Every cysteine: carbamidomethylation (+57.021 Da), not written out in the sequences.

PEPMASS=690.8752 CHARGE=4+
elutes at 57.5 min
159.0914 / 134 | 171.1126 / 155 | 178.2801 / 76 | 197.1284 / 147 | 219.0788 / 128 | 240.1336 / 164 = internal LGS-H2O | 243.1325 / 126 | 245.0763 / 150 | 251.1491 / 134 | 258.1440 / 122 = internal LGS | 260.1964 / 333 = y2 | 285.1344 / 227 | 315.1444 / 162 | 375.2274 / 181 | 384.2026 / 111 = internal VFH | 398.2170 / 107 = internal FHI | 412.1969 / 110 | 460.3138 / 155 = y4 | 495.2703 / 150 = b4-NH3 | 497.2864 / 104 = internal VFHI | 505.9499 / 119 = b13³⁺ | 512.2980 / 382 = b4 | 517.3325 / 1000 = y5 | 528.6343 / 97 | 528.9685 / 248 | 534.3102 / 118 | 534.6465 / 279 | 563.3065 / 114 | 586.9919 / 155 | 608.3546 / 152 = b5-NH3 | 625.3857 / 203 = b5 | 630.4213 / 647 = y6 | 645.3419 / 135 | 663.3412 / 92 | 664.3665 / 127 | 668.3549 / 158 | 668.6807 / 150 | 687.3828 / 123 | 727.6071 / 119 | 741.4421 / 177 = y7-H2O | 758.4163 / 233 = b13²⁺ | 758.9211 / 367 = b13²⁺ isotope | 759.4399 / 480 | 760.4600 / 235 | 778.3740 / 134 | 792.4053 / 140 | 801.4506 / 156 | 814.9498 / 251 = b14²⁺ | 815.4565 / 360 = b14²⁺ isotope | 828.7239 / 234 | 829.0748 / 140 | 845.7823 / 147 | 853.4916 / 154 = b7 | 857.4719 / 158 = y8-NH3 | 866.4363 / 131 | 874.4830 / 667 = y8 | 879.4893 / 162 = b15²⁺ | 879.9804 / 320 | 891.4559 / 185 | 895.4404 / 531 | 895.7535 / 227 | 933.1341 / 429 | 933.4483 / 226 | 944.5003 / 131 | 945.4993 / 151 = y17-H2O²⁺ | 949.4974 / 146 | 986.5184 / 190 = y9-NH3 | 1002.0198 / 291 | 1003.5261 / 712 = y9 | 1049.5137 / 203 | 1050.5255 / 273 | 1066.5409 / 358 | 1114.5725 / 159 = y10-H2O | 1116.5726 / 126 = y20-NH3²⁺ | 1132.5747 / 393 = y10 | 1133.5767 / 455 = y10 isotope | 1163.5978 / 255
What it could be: {"KVFHILDKDKSGFIEEDELGSILK": "probable, 90%"}
Modified residues: none; Calculated monoisotopic mass: 2759.4745 Da; Error: -1.0 ppm; Intensity explained: 48%; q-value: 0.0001; Observed mass: 2759.472 Da

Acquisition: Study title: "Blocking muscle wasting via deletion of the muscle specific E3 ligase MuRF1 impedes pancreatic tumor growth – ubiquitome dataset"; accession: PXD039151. Sample source (organism): Mus musculus. Sample details: material: tibialis anterior muscle (pooled); extract: diGly (K-ε-GG) ubiquitin remnant peptide enrichment. Cleaved with trypsin. Acquired on Orbitrap Fusion Lumos with HCD.